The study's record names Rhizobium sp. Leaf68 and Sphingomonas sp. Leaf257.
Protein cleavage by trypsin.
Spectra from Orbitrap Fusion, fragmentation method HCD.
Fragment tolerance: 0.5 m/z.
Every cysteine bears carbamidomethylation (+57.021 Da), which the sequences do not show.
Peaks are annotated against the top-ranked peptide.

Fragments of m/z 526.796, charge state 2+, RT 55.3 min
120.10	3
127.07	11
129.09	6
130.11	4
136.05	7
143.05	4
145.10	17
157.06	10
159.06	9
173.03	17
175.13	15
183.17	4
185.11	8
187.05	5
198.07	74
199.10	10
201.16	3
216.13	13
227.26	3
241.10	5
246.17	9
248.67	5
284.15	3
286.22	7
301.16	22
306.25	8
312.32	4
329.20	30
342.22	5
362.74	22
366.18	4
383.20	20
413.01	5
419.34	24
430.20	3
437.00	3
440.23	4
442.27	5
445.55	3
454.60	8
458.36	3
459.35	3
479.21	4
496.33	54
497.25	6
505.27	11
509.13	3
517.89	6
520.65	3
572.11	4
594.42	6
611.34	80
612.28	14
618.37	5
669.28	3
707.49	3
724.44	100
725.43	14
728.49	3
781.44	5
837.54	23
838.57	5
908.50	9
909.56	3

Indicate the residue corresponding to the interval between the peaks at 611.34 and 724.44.
The peaks are 113.10 apart, matching leucine or isoleucine (L/I) with residue mass 113.08.

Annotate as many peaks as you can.
145.10 is b1+ | 157.06 is y1-H2O+ | 175.13 is y1+ | 198.07 is b2-H2O+ | 216.13 is b2+ | 246.17 is y2+ | 248.67 is y4++ | 301.16 is a3+ | 306.25 is y5++ | 329.20 is b3+ | 362.74 is y6++ | 366.18 is y3-NH3+ | 383.20 is y3+ | 419.34 is y7++ | 442.27 is b4+ | 479.21 is y4-NH3+ | 496.33 is y4+ | 497.25 is y4+ M+1 | 517.89 is precursor-H2O++ | 611.34 is y5+ | 612.28 is y5+ M+1 | 707.49 is y6-NH3+ | 724.44 is y6+ | 725.43 is y6+ M+1 | 837.54 is y7+ | 838.57 is y7+ M+1 | 908.50 is y8+ | 909.56 is y8+ M+1

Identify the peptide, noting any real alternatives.
(+43.01)-TAIIDIHAR (0.85)

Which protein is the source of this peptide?
Enolase (eno, A0A147HUF2, Sphingomonas sanguinis), residues 2 to 10.

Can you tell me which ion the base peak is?
It is y6+ at m/z 724.44: the last 6 residues (IDIHAR), charge 1+.

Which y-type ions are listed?
y1, y2, y3, y4, y5, y6, y7 and y8.